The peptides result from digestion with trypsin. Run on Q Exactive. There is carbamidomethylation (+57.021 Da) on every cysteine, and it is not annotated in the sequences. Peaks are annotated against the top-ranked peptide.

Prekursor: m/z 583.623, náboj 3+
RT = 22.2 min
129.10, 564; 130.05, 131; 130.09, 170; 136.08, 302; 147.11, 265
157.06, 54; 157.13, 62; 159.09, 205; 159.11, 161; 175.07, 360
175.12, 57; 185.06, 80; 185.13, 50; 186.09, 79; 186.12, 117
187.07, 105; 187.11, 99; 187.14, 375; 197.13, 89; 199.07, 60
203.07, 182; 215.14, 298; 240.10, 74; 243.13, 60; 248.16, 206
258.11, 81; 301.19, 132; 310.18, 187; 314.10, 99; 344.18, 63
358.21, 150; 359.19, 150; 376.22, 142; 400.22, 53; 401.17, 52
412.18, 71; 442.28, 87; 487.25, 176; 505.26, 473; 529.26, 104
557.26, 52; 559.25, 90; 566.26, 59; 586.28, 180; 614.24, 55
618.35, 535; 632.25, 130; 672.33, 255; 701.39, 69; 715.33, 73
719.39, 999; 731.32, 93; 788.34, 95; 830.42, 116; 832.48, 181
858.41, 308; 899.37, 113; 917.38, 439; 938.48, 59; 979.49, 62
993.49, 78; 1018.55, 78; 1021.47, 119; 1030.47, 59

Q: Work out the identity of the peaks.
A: 147.11 = y1, 248.16 = y2, 376.22 = y3, 505.26 = y4, 618.35 = y5, 719.39 = y6, 832.48 = y7, 1018.55 = y9, 203.07 = b2, 632.25 = b6, 731.32 = b7, 788.34 = b8, 917.38 = b9, 1030.47 = b10, 566.26 = b11 2+, 129.10 = y1-H2O, 130.09 = y1-NH3, 358.21 = y3-H2O, 359.19 = y3-NH3, 487.25 = y4-H2O, 701.39 = y6-H2O, 185.06 = b2-H2O, 314.10 = b3-H2O, 614.24 = b6-H2O, 899.37 = b9-H2O, 557.26 = b11-H2O 2+, 175.07 = a2, 186.12 = int GK, 187.07 = int EG, 187.14 = int IT-CO, 197.13 = int IT-H2O, 215.14 = int IT, 240.10 = int EQ-H2O, 243.13 = int EI, 258.11 = int EQ, 344.18 = int EIT, 400.22 = int GKDV, 401.17 = int DVGE

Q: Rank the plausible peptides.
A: DSEGKDVGEITLEQTK
Estimated confidence: 0.99
Runners-up: n/a
Probably mixed in: RDASELWYK (2+, m/z 584.29): 310.18 = y2, 559.25 = b5, 672.33 = b6, 858.41 = b7, 1021.47 = b8